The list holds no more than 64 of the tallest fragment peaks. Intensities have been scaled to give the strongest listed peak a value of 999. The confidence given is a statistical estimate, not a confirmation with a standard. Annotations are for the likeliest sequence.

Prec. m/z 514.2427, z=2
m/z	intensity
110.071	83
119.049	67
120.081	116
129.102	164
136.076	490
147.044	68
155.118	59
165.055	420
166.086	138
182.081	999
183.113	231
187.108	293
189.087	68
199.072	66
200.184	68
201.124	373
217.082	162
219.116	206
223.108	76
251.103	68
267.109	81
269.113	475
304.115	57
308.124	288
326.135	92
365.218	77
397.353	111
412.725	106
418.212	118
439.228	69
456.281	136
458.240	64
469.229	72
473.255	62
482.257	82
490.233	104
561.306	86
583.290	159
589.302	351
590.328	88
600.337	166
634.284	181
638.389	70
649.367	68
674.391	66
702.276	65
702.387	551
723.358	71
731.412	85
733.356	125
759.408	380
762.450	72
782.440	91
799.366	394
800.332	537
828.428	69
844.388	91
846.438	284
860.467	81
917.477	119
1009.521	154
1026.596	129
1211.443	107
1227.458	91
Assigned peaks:
  799.366 y7
  201.124 a2
  583.290 y5
  166.086 y1
  120.081 imm F
  844.388 b8-H2O
  365.218 y3
Matches:
1. EVSESMKAF (90%)
Mods: none
Formula: C44H70N10O16S
Calculated monoisotopic mass: 1026.4692 Da
Explained intensity: 12%
Protein: Protein ecdysoneless homolog (ECD, O95905)
Protein positions: 452-460
Probable co-eluting peptide: M(ox)VKDVIGSY (2+, m/z 514.26): y1 182.081, y2 269.113, y3 326.135, b4 490.233, b5 589.302, b6 702.387, b7 759.408, b8 846.438

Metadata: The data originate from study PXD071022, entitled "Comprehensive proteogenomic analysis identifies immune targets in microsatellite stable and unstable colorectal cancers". Sample organism: Homo sapiens. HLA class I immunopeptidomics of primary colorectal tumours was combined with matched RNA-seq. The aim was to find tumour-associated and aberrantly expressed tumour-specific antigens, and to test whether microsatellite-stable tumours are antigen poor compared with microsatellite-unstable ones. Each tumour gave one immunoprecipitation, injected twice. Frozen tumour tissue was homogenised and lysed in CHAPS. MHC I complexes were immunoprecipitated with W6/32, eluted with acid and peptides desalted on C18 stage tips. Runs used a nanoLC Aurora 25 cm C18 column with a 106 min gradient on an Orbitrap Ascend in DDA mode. Conditions of this sample: material: primary tumor tissue (large intestine); clinical group: colorectal adenocarcinoma; extract: HLA class I peptides (W6/32 immunoprecipitation). No protease was used to prepare these peptides. Spectrometer: Orbitrap Ascend.